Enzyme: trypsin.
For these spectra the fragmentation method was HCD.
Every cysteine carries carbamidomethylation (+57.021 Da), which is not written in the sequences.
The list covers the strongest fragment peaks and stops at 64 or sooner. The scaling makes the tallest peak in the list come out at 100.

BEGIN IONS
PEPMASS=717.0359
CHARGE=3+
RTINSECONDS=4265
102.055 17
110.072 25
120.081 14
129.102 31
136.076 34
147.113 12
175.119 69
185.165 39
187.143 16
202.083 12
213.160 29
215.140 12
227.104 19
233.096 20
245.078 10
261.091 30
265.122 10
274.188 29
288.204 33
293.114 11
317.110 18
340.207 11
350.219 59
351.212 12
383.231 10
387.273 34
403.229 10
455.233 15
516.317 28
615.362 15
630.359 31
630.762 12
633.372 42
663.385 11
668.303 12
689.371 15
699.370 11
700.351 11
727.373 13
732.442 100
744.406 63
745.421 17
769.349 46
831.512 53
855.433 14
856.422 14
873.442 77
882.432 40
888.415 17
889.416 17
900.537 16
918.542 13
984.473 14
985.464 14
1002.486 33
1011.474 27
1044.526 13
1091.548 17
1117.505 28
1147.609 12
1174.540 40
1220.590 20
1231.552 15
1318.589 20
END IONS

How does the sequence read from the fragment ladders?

Precursor m/z 717.0359 at 3+ works out to 2148.086 Da neutral mass.

For the y series, read from the C-terminus and start from water plus a proton (19.018):
y1 175.119: +156.101 = R
y2 274.188: +99.069 = V
y3 387.273: +113.085 = L/I
y4 516.317: +129.044 = E
y5 630.359: +114.042 = N
y6 744.406: +114.047 = N
y7 873.442: +129.036 = E
y8 1002.486: +129.044 = E
y9 1117.505: +115.019 = D
y10 1231.552: +114.047 = N
y11 1318.589: +87.037 = S
From the final y ion to the full peptide (MH+): 830.50 = a gap (residues unknown)

In the b series, reading runs from the N-terminus and begins at a proton (1.007):
b2 213.160: +212.153 = a mass that would fit L/I + V
b3 350.219: +137.059 = H
b 633.372: +283.153 = a gap (residues unknown)
b 732.442: +99.070 = V
b 831.512: +99.070 = V
b 918.542: +87.030 = S
b 1147.609: +229.067 = a mass that would fit D + N

Sequence with mass gaps: <gap 212.153>H<gap 283.153>VVSNDEENNELVR. Read L as L or I.

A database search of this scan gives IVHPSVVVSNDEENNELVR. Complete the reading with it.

212.153 Da is IV, whose residues add up to 212.152.
283.153 Da is PSV, whose residues add up to 283.153.
The peptide's calculated mass is 2148.081 Da.

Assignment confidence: secure
Fragment annotation:
m/z 175.119: y1 +R
m/z 274.188: y2 +V
m/z 387.273: y3 +L
m/z 516.317: y4 +E
m/z 630.359: y5 +N
m/z 744.406: y6 +N
m/z 873.442: y7 +E
m/z 1002.486: y8 +E
m/z 1117.505: y9 +D
m/z 1231.552: y10 +N
m/z 1318.589: y11 +S
m/z 213.160: b2 +IV
m/z 350.219: b3 +H
m/z 633.372: b6 +PSV
m/z 732.442: b7 +V
m/z 831.512: b8 +V
m/z 918.542: b9 +S
m/z 1147.609: b11 +ND
m/z 727.373: y6-NH3
m/z 855.433: y7-H2O
m/z 856.422: y7-NH3
m/z 984.473: y8-H2O
m/z 985.464: y8-NH3
m/z 615.362: b6-H2O
m/z 900.537: b9-H2O
m/z 185.165: a2
m/z 202.083: internal SN
m/z 245.078: internal DE
m/z 317.110: internal SND
m/z 383.231: internal PSVV
m/z 102.055: E immonium
m/z 110.072: H immonium